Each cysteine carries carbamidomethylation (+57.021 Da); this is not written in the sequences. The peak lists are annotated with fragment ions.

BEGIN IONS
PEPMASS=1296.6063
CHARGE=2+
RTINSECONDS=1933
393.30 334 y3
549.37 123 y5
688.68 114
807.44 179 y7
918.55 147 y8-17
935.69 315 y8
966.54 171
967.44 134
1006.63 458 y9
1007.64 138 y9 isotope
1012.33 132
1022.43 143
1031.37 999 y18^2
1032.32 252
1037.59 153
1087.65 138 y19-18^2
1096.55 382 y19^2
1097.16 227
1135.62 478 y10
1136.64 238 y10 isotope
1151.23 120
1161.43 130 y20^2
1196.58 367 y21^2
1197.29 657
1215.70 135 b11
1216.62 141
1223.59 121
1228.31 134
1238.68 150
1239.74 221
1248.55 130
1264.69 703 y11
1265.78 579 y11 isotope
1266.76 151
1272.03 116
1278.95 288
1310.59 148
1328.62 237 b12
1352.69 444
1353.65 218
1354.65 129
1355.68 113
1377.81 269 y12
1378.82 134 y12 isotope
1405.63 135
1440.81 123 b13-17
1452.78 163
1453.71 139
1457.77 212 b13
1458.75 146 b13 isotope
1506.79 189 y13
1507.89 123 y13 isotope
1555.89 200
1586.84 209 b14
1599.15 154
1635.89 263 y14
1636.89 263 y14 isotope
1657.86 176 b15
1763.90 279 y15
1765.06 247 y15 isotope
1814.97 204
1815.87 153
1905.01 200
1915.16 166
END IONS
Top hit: TVAEMPAEQEEIEEAQEEGVVFK
Probability: 99%
Calculated monoisotopic mass: 2591.1949 Da | Precursor error: +1.2 ppm | Intensity explained: 59% | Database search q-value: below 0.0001 | Neutral mass: 2591.198 Da | Order not shown by the fragments: T1-V2, P6-E8, G19-V20, V21-K23

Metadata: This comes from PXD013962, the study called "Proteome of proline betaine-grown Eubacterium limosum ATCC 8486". The material is from Eubacterium limosum. Enzyme: trypsin. Analysis was carried out on Orbitrap Fusion. Fragment masses are of low resolution, good to about 0.5 m/z.